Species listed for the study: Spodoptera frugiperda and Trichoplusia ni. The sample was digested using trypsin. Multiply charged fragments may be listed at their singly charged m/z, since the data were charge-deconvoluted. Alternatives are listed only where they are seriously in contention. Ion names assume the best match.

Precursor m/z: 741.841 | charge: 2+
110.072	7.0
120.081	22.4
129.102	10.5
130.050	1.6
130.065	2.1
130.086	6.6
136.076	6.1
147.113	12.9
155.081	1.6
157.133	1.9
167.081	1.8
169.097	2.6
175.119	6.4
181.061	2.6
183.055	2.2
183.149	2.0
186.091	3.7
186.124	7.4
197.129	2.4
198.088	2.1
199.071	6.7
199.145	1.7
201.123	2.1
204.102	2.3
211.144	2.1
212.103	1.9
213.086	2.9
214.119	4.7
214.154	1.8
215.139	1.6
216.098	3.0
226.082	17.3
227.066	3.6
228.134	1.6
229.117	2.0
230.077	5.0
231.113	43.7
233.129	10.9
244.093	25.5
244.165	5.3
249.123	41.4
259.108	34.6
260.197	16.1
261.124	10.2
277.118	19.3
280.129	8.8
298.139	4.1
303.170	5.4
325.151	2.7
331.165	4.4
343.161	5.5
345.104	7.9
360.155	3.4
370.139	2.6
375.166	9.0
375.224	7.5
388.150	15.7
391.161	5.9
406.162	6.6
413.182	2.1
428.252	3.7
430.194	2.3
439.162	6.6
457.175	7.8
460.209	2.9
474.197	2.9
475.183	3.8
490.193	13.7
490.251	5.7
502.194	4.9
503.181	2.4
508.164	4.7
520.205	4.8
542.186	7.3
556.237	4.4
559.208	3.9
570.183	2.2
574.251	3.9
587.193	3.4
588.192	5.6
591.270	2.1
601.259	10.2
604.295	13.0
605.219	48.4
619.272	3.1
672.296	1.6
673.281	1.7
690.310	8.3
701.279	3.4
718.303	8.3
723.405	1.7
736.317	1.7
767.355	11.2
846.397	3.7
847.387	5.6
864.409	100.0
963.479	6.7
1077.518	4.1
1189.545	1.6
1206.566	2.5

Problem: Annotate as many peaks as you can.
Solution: y7 864.409, int(PYNDD) 605.219, a2 249.123, b2-H2O 259.108, int(EN) 244.093, immonium F 120.081, b2 277.118, int(EN-H2O) 226.082, y2 260.197, b3-H2O 388.150, int(PYND) 490.193, y5 604.295, y1 147.113, y6 767.355, int(PY-CO) 233.129, y1-H2O 129.102, int(PY) 261.124, b5-H2O 601.259, int(PYN) 375.166, int(PYNDDI) 718.303, int(NDD) 345.104, y3 375.224, int(NV-CO) 186.124, y8 963.479, y1-NH3 130.086, b3 406.162, immonium Y 136.076, int(FEN) 391.161, y4 490.251, y7-NH3 847.387, int(ENV) 343.161, int(ND) 230.077, b4-H2O 502.194, b4 520.205, int(NV) 214.119, int(YNDD) 508.164, y9 1077.518, y7-H2O 846.397, b5 619.272, int(EN-CO) 216.098, int(ENV-H2O) 325.151, y10 1206.566, int(VP) 197.129, b4-NH3 503.181, int(DI-CO) 201.123, int(DI) 229.117, y10-NH3 1189.545

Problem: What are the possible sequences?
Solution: EFENVPYNDDIK (0.99)

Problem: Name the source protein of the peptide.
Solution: Uncharacterized protein LOC118279217 (LOC118279217, A0A9R0DWW1, Spodoptera frugiperda), residues 543 to 554.

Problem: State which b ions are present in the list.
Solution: b2, b3, b4 and b5.

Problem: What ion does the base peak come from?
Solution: Assignment for m/z 864.409: y7, i.e. the last 7 residues (PYNDDIK), charge 1+.

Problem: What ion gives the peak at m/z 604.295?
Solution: Peak at m/z 604.295, assigned y5: the last 5 residues (NDDIK), charge 1+.